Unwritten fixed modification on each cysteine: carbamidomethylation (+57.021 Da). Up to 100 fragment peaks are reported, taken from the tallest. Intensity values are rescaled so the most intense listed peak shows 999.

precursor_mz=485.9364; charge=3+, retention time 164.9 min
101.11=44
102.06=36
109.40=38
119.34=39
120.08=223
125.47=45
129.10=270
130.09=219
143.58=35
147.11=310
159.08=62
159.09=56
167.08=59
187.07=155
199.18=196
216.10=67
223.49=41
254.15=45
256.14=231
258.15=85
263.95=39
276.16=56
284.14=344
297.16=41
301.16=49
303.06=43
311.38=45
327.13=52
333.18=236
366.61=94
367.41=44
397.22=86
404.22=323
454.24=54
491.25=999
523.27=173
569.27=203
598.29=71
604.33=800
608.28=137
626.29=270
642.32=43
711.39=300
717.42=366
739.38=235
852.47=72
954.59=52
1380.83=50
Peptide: PWLGDGLLLSAGEK
Confidence: high
Could also be: none in contention
Modified residues: none
Calculated mass: 1454.7769 Da
Matched intensity: 80%
Cleavages seen: 12 of 13
Source protein: Cytochrome P450 4F3 (CYP4F3, Q08477)
Location: 130-143
Order not shown by the fragments: P1-W2
Ion assignments: 147.11 y1; 276.16 y2; 333.18 y3; 404.22 y4; 491.25 y5; 604.33 y6; 717.42 y7; 284.14 b2; 397.22 b3; 454.24 b4; 569.27 b5; 626.29 b6; 739.38 b7; 852.47 b8; 129.10 y1-H2O; 130.09 y1-NH3; 258.15 y2-H2O; 608.28 b6-H2O; 256.14 a2; 711.39 a7; 159.08 int SA; 187.07 int GE; 216.10 int SAG; 101.11 Imm-K; 102.06 Imm-E; 159.09 Imm-W

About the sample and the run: The sample comes from Homo sapiens. Sample details: method: Q Exactive, LC-MS/MS. Digestion: trypsin. The technique used to fragment the peptides was HCD.